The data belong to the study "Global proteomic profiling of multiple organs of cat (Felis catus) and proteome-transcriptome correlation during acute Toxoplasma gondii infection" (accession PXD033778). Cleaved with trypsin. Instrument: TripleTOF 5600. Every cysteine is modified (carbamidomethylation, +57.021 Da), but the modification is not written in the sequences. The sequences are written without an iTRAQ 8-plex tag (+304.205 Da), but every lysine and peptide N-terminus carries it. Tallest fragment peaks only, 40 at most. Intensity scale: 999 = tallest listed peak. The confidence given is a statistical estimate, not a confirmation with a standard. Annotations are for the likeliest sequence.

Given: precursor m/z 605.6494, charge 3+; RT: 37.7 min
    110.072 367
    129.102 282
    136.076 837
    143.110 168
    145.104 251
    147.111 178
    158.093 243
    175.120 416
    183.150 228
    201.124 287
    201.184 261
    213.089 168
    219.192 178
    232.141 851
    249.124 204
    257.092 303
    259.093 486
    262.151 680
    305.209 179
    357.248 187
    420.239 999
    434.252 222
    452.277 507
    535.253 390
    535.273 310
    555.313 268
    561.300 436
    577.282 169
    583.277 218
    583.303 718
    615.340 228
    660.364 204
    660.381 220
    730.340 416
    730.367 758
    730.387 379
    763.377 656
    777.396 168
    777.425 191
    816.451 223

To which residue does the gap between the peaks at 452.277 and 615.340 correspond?
The observed gap, 163.063, agrees with the residue mass of tyrosine (Y), 163.063.

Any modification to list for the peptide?
None to report.

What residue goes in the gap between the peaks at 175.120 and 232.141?
The gap amounts to 57.021; the matching residue is glycine (G) at residue mass 57.021.

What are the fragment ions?
175.120 -> y1; 232.141 -> y2; 561.300 -> y5; 660.364 -> y6; 816.451 -> y8; 452.277 -> b1; 615.340 -> b2; 730.367 -> b3; 158.093 -> y1-NH3; 136.076 -> immonium Y; 305.209 -> intact tag

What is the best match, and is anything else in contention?
FYDPTAGVVTLDGR
Probability: 0.90